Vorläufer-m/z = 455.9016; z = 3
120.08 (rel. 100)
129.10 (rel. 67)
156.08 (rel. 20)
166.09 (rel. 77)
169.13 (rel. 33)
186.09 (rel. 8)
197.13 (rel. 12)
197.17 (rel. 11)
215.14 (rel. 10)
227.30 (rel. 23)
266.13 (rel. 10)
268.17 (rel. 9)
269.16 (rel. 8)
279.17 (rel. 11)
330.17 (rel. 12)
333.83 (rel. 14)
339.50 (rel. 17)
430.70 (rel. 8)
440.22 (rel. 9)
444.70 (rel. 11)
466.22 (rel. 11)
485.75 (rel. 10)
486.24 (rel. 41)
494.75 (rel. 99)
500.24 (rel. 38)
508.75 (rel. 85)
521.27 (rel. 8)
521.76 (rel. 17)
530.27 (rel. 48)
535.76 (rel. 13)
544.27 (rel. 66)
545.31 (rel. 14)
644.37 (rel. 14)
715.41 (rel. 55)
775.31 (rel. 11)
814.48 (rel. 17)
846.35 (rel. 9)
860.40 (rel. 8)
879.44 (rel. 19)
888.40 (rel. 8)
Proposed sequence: KLEEGQHGHALF
Estimated confidence: very likely, 90%
Modified residues: none; Chemical formula: C61H92N18O18; Calculated monoisotopic mass: 1364.6837 Da; Error: -0.5 ppm; Matched intensity: 40%; Backbone bonds with an ion: 4 of 11; Precursor neutral mass: 1364.683 Da
Explained peaks: 166.09: y1 | 279.17: y2 | 879.44: b8 | 440.22: b8++ | 508.75: b9++ | 544.27: b10++ | 500.24: b9-NH3++ | 535.76: b10-NH3++ | 266.13: GHA internal | 120.08: imm(F)

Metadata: Biological source: Arabidopsis thaliana. Cleavage enzyme: trypsin. Data were collected with HCD fragmentation on Orbitrap Exploris 480.